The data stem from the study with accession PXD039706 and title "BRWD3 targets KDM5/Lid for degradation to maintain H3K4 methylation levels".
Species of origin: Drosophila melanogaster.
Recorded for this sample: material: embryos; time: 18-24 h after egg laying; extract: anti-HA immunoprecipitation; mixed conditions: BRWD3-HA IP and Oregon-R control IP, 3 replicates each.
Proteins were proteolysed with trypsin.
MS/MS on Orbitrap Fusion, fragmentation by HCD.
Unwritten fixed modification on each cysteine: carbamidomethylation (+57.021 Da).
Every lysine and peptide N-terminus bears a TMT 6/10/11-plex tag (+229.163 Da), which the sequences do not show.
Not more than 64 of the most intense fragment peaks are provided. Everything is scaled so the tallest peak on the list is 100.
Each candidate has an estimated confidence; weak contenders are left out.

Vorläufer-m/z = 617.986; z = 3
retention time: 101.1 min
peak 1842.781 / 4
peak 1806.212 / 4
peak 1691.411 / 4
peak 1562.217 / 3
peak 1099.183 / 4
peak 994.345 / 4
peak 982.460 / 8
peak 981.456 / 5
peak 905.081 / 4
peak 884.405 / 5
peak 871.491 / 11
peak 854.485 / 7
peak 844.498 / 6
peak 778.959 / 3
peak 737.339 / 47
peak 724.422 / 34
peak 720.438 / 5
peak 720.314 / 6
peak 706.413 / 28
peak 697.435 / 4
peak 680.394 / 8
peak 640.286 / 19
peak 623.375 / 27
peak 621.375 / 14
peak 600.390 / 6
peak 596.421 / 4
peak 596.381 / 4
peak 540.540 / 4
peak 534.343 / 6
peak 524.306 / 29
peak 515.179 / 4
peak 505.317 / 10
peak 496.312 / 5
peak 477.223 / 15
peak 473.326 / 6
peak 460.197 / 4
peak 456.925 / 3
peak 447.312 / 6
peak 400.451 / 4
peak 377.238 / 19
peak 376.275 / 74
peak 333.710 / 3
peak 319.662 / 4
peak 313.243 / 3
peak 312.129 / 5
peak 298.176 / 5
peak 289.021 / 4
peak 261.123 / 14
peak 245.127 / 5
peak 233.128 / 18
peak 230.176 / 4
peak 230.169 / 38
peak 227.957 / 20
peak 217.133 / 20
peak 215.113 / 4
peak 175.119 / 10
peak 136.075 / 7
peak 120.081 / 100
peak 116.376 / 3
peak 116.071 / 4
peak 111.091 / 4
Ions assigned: {"F immonium": 120.081, "y6+": 737.339, "whole tag": 230.169, "b4+": 724.422, "b2+": 524.306, "b4-H2O+": 706.413, "b3+": 623.375, "internal-FP-CO": 217.133, "y5+": 640.286, "b1+": 377.238, "internal-PY-CO": 233.128, "y4+": 477.223, "internal-PY": 261.123, "b5+": 871.491, "y1+": 175.119, "Y immonium": 136.075, "y6-NH3+": 720.314, "y8+": 981.456, "internal-FP": 245.127, "a2+": 496.312, "y7+": 884.405, "y4-NH3+": 460.197, "y2-NH3+": 215.113}
Potential peptides: {"FFVTFPFPYMNGR": 0.99}
Molecular formula: C89[13C]4H127N18[15N]O19S
Intensity explained: 63%
Measured neutral mass: 1850.936 Da
Order not fixed by the main ion series: M10-G12